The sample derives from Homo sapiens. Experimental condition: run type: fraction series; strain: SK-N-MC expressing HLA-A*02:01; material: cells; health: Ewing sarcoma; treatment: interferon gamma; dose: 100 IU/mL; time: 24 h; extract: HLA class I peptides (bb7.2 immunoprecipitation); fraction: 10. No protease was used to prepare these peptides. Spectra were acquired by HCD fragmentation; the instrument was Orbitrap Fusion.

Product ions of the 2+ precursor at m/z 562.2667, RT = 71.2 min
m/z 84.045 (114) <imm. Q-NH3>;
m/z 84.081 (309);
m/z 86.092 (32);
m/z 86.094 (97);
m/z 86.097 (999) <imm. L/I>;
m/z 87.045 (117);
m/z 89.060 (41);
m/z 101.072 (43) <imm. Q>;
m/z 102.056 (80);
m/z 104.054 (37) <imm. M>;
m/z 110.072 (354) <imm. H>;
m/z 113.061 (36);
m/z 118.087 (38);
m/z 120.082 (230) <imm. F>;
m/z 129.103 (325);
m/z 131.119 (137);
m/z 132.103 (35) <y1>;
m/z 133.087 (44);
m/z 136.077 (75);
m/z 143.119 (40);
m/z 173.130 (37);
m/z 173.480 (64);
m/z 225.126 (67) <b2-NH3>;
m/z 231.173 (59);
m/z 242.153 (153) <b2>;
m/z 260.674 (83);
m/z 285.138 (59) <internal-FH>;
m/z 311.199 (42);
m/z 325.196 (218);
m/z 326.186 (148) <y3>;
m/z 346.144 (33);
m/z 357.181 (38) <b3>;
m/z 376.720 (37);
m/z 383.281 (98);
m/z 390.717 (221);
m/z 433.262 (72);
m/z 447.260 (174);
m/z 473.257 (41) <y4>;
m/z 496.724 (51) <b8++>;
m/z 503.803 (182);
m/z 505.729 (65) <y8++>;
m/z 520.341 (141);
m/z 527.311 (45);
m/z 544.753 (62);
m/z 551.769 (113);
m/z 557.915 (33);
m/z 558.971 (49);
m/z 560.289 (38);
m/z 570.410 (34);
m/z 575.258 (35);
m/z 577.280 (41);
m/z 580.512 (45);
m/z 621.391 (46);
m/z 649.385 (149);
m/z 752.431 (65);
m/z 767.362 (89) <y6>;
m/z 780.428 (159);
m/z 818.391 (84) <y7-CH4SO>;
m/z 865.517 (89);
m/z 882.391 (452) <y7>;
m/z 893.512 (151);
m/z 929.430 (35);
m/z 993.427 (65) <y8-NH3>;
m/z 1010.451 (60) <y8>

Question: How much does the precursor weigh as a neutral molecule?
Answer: The m/z less the proton mass (1.00728), all multiplied by 2, is 1122.519 Da.

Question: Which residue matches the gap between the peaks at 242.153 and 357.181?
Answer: The observed gap, 115.028, agrees with the residue mass of aspartate (D), 115.027.

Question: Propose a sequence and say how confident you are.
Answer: IQDFM(+15.99)FHGI
Estimated probability: 0.99

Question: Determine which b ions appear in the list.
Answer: b2, b3 and b8.

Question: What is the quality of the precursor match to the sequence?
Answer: Taking 562.2657 as the calculated m/z, the error equals +1.8 ppm.